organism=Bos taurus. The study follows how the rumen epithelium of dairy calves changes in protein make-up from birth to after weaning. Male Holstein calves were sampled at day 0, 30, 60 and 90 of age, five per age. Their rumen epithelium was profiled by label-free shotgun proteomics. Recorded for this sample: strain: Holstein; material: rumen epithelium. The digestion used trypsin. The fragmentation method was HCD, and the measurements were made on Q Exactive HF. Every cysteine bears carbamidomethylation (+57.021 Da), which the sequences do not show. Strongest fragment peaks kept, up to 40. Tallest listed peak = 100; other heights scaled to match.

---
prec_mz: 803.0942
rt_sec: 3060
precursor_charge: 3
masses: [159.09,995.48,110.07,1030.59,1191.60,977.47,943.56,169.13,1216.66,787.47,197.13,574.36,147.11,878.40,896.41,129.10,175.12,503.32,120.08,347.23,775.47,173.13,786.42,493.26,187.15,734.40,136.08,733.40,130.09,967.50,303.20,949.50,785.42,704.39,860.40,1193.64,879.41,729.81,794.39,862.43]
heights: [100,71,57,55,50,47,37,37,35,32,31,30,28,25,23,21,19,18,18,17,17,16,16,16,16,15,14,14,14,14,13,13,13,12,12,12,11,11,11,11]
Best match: ILGEHGDSSVPVWSGVNVAGVSLK [90%]
Mods: none
Bond coverage: 10 of 23
Cleavage: one end was not made by the enzyme
Order taken from the database: I1-S9, P11-V12, G15-V16, N17-V18, G20-V21, S22-L23
Fragment annotation:
110.07	imm(H)
129.10	y1-H2O
130.09	y1-NH3
147.11	y1
159.09	imm(W)
169.13	internal VP-CO
197.13	internal VP
347.23	y3
503.32	y5
574.36	y6
787.47	y8
878.40	b9-H2O
896.41	b9
943.56	y10
977.47	b10-H2O
995.48	b10
1030.59	y11
1191.60	b12
1216.66	y12